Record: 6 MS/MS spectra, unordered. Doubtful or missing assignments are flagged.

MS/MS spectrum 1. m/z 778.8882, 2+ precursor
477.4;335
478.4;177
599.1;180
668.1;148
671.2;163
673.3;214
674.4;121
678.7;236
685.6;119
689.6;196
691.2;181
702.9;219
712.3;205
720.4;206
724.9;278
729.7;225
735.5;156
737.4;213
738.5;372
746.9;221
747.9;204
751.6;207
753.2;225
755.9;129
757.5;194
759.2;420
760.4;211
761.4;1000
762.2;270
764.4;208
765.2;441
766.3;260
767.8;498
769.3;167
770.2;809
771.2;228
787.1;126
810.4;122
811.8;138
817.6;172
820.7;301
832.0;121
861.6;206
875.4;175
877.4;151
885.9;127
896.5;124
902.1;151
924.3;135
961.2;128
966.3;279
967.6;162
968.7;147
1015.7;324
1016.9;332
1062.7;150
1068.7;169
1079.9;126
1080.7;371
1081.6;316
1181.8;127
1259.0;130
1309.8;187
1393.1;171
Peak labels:
- 477.4: y4+
- 689.6: b6+
- 737.4: y6+
- 770.2: prec-H2O++
- 820.7: b7+
- 967.6: b8+
- 1015.7: y8+
- 1062.7: b9-H2O+
- 1080.7: b9+
- 1081.6: b9+ isotope
- 1181.8: b10+
- 1309.8: b11+
ID: GLEELM[Oxidation]MFLTQTK
Estimated probability: 0.55
Lower-ranked matches: GLEELMM[Oxidation]FLTQTK (confidence 0.45)
The doubt is over which residue is modified.

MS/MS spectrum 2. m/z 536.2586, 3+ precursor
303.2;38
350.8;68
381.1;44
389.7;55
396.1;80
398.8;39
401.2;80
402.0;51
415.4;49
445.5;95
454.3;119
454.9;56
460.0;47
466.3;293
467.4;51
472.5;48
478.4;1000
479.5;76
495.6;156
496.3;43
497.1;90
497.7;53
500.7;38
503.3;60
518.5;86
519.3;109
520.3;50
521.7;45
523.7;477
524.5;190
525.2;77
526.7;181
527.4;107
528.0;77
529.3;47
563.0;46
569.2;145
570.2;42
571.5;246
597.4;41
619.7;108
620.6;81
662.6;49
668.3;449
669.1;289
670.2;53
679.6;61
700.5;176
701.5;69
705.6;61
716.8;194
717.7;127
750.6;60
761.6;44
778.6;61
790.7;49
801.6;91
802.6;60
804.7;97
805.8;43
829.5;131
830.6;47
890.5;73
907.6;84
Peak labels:
- 303.2: y2+
- 415.4: y6++
- 445.5: b8-H2O++
- 454.3: b8++
- 466.3: y3+
- 467.4: y3+ isotope
- 571.5: b10++
- 700.5: y5+
- 701.5: y5+ isotope
- 716.8: b12++
- 778.6: b7+
- 829.5: y6+
- 830.6: y6+ isotope
- 907.6: b8+
ID: QGNHEIVEYAYQR
Estimated probability: 0.99
Bonds covered: 5 of 12

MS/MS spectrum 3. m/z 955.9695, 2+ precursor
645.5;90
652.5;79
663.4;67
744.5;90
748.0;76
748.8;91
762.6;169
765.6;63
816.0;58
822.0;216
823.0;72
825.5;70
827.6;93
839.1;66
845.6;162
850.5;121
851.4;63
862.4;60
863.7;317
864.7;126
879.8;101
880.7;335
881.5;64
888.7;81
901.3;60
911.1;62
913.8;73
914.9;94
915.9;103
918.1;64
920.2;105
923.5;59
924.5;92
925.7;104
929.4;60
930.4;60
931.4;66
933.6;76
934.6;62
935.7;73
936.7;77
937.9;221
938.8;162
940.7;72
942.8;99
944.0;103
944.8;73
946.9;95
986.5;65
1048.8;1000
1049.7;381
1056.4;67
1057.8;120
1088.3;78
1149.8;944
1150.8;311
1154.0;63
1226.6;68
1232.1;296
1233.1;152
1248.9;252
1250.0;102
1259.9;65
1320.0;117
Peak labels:
- 645.5: b6-H2O+
- 652.5: y6+
- 663.4: b6+
- 744.5: b7-H2O+
- 762.6: b7+
- 765.6: y7+
- 839.1: y15++
- 845.6: b8-H2O+
- 863.7: b8+
- 864.7: b8+ isotope
- 933.6: y8-H2O+
- 1048.8: y9+
- 1049.7: y9+ isotope
- 1149.8: y10+
- 1150.8: y10+ isotope
- 1248.9: y11+
- 1250.0: y11+ isotope
- 1259.9: b11+
- 1320.0: y12+
ID: SFLDEAVTPWLDGSFAR
Estimated probability: 0.90
Bonds covered: 7 of 16

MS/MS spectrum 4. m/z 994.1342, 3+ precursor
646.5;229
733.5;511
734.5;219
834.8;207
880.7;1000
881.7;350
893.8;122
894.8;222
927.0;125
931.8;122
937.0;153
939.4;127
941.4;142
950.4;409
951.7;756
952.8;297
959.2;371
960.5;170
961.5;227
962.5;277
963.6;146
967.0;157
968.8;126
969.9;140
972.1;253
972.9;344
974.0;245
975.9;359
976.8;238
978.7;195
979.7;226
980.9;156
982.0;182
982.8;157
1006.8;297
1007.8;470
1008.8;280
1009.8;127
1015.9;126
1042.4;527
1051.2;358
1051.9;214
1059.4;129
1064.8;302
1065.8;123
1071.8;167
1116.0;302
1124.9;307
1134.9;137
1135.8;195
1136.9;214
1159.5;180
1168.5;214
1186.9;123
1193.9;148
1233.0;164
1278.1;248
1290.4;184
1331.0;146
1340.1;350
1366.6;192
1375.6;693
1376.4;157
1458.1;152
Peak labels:
- 646.5: y6+
- 733.5: y7+
- 734.5: y7+ isotope
- 880.7: y8+
- 881.7: y8+ isotope
- 894.8: b16++
- 951.7: y9+
- 952.8: y9+ isotope
- 959.2: b17++
- 1006.8: b18-H2O++
- 1015.9: b18++
- 1051.2: b19++
- 1064.8: y10+
- 1065.8: y10+ isotope
- 1071.8: b9+
- 1124.9: b20++
- 1168.5: b21++
- 1193.9: y11+
- 1233.0: b22++
- 1290.4: b23++
- 1375.6: b25++
ID: LTVIYDDNHNTIDGDTELAFSEDVAGR
Estimated probability: 0.90
Bonds covered: 10 of 26

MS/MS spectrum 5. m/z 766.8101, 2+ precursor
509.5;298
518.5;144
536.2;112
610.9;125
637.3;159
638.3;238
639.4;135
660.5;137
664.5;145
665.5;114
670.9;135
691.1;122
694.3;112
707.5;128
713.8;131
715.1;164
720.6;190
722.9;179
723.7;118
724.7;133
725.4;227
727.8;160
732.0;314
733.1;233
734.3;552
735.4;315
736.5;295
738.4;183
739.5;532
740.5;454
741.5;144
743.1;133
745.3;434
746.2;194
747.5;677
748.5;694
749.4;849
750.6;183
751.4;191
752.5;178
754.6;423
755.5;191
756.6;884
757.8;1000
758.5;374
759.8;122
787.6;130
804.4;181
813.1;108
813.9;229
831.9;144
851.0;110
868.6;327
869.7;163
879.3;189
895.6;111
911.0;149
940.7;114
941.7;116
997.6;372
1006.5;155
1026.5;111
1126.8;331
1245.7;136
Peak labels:
- 509.5: y5+
- 638.3: y6+
- 739.5: y7+
- 757.8: prec-H2O++
- 868.6: y8+
- 869.7: y8+ isotope
- 895.6: b8+
- 997.6: y9+
- 1006.5: b9-H2O+
ID: YGGEEEETEGYGGR
Estimated probability: 0.90
Bonds covered: 5 of 13
Protein: Uncharacterized protein (SELMODRAFT_446260, D8SPX1)

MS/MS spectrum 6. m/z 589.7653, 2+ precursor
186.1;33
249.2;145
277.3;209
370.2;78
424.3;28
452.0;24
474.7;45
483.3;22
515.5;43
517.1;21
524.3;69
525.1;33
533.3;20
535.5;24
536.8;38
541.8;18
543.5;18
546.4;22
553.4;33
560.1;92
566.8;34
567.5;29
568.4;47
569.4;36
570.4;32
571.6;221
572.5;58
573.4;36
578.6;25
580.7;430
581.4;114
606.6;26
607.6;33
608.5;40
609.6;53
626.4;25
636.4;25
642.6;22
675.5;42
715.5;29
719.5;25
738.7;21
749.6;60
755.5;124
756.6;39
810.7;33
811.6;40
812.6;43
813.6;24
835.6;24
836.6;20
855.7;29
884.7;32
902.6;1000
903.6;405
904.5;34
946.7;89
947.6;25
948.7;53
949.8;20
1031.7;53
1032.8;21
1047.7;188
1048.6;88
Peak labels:
- 249.2: a2+
- 277.3: b2+
- 424.3: b3+
- 571.6: y5+
- 572.5: y5+ isotope
- 580.7: prec-H2O++
- 608.5: b5+
- 642.6: y6+
- 755.5: y7+
- 756.6: y7+ isotope
- 902.6: y8+
- 903.6: y8+ isotope
ID: EM[Oxidation]M[Oxidation]LAGGFYK
Estimated probability: 0.90
Bonds covered: 4 of 9

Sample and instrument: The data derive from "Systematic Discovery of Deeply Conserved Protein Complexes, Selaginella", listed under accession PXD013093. This sample is of Selaginella moellendorffii origin. The protein sample was treated with trypsin for digestion. The mass spectrometer was Orbitrap Fusion Lumos. Fragment tolerance: 0.5 m/z.